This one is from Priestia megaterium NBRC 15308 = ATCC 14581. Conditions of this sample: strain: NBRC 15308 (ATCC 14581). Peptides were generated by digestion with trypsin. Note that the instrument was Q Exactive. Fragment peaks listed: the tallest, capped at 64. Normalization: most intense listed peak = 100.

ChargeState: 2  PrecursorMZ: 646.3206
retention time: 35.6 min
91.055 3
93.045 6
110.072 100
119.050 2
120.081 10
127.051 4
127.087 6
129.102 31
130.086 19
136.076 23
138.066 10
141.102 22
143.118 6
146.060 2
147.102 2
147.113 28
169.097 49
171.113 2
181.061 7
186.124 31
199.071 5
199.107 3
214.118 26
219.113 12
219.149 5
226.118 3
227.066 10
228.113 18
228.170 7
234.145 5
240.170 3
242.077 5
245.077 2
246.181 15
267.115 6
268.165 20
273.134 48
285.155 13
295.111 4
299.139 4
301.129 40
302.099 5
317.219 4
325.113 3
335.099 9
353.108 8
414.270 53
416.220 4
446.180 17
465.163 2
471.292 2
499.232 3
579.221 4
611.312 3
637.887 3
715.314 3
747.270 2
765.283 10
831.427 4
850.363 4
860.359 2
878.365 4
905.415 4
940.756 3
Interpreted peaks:
ion	m/z
H immonium	110.072
y(1)-H2O	129.102
y(1)-NH3	130.086
Y immonium	136.076
int(PA-CO)	141.102
int(GI-CO)	143.118
y(1)	147.113
int(PA)	169.097
int(GI)	171.113
int(DE-H2O)	227.066
y(2)-H2O	228.170
int(DE)	245.077
y(2)	246.181
int(GIP)	268.165
a(2)	273.134
b(2)	301.129
int(DEG)	302.099
y(3)	317.219
y(4)	414.270
b(3)-H2O	446.180
int(YDEG)	465.163
b(4)	579.221
b(6)-H2O	747.270
b(6)	765.283
b(7)-H2O	860.359
b(7)	878.365
ID: HYYDEGIPAVK, confident, 99%
Molecular formula: C60H86N14O18; Calculated monoisotopic mass: 1290.6245 Da; Error: +1.7 ppm; Share of listed intensity explained: 68%; Cleavages seen: 7 of 10; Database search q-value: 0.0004; Precursor neutral mass: 1290.627 Da